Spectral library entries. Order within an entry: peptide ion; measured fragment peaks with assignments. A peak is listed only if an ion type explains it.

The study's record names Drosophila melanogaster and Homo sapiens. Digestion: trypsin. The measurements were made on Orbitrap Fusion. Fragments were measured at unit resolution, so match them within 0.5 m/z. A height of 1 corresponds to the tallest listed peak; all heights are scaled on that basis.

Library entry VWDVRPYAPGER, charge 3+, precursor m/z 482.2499
790.22 / 0.111 y(7) 13C
789.25 / 0.304 y(7)
673.37 / 0.798 y(11)^2
580.32 / 0.886 y(10)^2
529.10 / 0.046 y(5)
522.72 / 1.000 y(9)^2
473.33 / 0.079 y(8)^2
458.20 / 0.124 y(4)
443.70 / 0.082 y(11)-17^3 or y(11)-18^3
441.17 / 0.071 y(4)-17
395.33 / 0.051 y(7)^2
258.21 / 0.163 a(2)
229.52 / 0.055 y(4)^2
175.12 / 0.172 y(1)
159.13 / 0.144 W immonium
136.12 / 0.040 Y immonium
Certainty: secure

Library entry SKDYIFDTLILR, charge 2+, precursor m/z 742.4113
1269.56 / 0.206 y(10) 13C
1268.56 / 0.358 y(10)
1153.54 / 0.291 y(9)
991.44 / 0.246 y(8) 13C
990.47 / 0.481 y(8)
878.32 / 0.308 y(7) 13C
877.41 / 1.000 y(7)
860.37 / 0.194 y(7)-17
733.40 / 0.184 precursor-18^2
730.39 / 0.258 y(6)
615.34 / 0.346 y(5)
589.25 / 0.163 b(5)-18
579.24 / 0.192 a(5)
494.22 / 0.198 b(4)
331.15 / 0.354 b(3)
216.14 / 0.409 b(2)
199.13 / 0.231 b(2)-17
175.10 / 0.347 y(1)
136.05 / 0.748 Y immonium
120.13 / 0.369 F immonium
Certainty: secure